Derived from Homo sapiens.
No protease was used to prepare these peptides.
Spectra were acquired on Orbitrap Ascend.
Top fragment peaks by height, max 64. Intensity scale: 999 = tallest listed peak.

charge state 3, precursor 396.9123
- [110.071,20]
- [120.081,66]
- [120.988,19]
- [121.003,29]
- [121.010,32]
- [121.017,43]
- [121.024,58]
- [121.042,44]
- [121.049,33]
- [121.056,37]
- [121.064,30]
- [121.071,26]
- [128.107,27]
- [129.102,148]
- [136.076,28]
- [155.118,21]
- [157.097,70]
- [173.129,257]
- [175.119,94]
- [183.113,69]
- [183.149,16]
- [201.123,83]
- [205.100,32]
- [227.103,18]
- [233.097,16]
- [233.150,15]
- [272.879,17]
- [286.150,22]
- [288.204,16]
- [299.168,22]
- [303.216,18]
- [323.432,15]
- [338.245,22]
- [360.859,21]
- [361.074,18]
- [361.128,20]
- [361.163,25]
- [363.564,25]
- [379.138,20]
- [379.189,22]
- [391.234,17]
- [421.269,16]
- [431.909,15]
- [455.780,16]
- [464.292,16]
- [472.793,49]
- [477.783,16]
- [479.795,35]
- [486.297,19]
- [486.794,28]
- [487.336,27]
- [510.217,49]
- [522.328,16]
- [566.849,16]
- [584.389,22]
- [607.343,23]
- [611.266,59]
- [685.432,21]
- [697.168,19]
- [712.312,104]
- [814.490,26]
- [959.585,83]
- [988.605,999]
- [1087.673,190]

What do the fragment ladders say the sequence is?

With m/z 396.9123 and charge 3+, the precursor has a neutral mass of 1187.715 Da.

Here is the y series, read from the C-terminus and starting from water plus a proton (19.018):
y1 175.119: +156.101 = R
y2 303.216: +128.097 = K
y4 487.336: +184.120 = a gap (could be A + L/I, in either order)
y5 584.389: +97.053 = P
y6 685.432: +101.043 = T
y8 988.605: +303.173 = a gap (could be F + R, in either order)
y9 1087.673: +99.068 = V
From the last y ion to the whole peptide (MH+): 101.05 = T

What the steps support is TV<303.173>TP<184.120>KR; they leave the rest open.

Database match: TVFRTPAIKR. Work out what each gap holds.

FR accounts for the 303.173 gap (calc. 303.170).
AI accounts for the 184.120 gap (calc. 184.121).
Whole peptide: calculated 1187.714 Da, measured 1187.715.

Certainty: confident, 99%
Identified fragments:
m/z 175.119: y1
m/z 303.216: y2
m/z 487.336: y4
m/z 584.389: y5
m/z 685.432: y6
m/z 421.269: y7(2+)
m/z 988.605: y8
m/z 1087.673: y9
m/z 201.123: b2
m/z 486.297: y8-17(2+)
m/z 183.113: b2-18
m/z 173.129: a2
m/z 391.234: precursor-17(3+)
m/z 120.081: imm F